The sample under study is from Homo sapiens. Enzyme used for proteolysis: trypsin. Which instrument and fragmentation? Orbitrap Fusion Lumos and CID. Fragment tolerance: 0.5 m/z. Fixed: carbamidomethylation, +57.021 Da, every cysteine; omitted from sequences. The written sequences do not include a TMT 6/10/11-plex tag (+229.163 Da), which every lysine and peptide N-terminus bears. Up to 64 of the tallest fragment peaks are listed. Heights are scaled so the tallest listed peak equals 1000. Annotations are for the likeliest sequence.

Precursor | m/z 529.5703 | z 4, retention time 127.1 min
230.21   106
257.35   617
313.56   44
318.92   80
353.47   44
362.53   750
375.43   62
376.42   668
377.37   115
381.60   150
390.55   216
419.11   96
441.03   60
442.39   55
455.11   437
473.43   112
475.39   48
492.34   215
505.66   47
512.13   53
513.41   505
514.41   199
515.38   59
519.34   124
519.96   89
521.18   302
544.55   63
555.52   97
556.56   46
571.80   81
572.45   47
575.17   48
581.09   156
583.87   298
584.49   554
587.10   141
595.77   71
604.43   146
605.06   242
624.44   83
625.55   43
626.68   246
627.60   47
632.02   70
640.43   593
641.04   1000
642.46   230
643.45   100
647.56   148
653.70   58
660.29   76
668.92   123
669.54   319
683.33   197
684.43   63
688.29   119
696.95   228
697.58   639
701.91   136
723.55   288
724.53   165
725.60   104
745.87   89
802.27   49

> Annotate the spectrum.
376.42: y1
513.41: y2
257.35: y2²⁺
723.55: y4
362.53: y4²⁺
475.39: y6²⁺
604.43: y8²⁺
668.92: y9²⁺
492.34: y10³⁺
521.18: y11³⁺
442.39: b2
555.52: b3
642.46: b4
390.55: b5²⁺
455.11: b6²⁺
519.34: b7²⁺
583.87: b8²⁺
640.43: b9²⁺
696.95: b10²⁺
802.27: b12²⁺
377.37: y1+i
514.41: y2+i
556.56: b3+i
643.45: b4+i
724.53: y4+i

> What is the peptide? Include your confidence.
1. LVISHEEELIPLHK 99%